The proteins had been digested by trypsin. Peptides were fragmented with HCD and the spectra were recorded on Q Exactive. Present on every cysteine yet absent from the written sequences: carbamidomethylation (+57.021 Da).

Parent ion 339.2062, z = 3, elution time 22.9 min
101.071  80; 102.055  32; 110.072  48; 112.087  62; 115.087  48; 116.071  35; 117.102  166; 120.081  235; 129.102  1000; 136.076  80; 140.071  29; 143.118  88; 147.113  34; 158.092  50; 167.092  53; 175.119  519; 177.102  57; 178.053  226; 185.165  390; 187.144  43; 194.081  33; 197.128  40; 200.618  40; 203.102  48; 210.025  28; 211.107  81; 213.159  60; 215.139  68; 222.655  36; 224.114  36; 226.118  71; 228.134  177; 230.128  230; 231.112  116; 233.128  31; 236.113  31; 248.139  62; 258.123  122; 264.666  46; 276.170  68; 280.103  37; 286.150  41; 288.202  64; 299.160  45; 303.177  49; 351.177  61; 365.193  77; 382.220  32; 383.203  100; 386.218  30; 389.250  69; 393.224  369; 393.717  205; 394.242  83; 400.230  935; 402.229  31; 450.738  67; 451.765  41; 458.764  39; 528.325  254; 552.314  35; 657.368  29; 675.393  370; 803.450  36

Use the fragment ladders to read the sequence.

Precursor: m/z 339.2062; charge: 3+; neutral mass: 1014.597 Da.

In the y series, reading runs from the C-terminus and begins at water plus a proton (19.018):
y1 175.119: +156.101 = R
y2 303.177: +128.058 = Q
y3 400.230: +97.053 = P
y4 528.325: +128.095 = K
y5 675.393: +147.068 = F
y6 803.450: +128.057 = Q
Final y -> MH+: 212.15 = possibly L/I + V

From these steps alone: <212.15>QFKPQR.

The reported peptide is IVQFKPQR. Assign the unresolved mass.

The gap of 212.15 is IV, calculated 212.152.
Its calculated mass is 1014.597 Da, and the precursor gives 1014.597.

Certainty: 99%
Ions assigned: y3 (400.230); y1 (175.119); a2 (185.165); y5 (675.393); y4 (528.325); imm(F) (120.081); y6-NH3 2+ (393.717); int VQ (228.134); y3-NH3 (383.203); imm(Q) (101.071); int PQ (226.118); int FK (276.170); imm(R-NH3) (112.087); b2 (213.159); y1-NH3 (158.092); y2 (303.177); y4 2+ (264.666); y2-NH3 (286.150); y7 2+ (451.765); y3 2+ (200.618); y6 (803.450); y3-H2O (382.220); y6 2+ (402.229)